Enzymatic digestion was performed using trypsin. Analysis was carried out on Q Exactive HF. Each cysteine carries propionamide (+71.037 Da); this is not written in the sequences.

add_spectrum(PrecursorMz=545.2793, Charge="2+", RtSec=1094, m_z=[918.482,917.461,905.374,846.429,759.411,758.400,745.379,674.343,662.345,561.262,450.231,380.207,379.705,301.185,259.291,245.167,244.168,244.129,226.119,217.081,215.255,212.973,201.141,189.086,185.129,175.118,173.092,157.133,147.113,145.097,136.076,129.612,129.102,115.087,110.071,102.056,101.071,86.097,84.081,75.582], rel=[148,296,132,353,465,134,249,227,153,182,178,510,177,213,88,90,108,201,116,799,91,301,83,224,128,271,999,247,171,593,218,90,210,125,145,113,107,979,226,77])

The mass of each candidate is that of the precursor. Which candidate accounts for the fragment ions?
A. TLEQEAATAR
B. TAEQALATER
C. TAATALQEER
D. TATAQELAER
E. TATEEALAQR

Answer: C (TAATALQEER). Series b and y, matched ions: 1 for A, 3 for B, 8 for C, 4 for D and 3 for E.

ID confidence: 0.99
Explained peaks: 175.118 (y1) | 561.262 (y4) | 674.343 (y5) | 745.379 (y6) | 846.429 (y7) | 917.461 (y8) | 173.092 (b2) | 244.129 (b3) | 450.231 (y8-H2O++) | 226.119 (b3-H2O) | 145.097 (a2) | 157.133 (AL-CO internal) | 185.129 (AL internal) | 86.097 (immonium L/I) | 101.071 (immonium Q) | 102.056 (immonium E)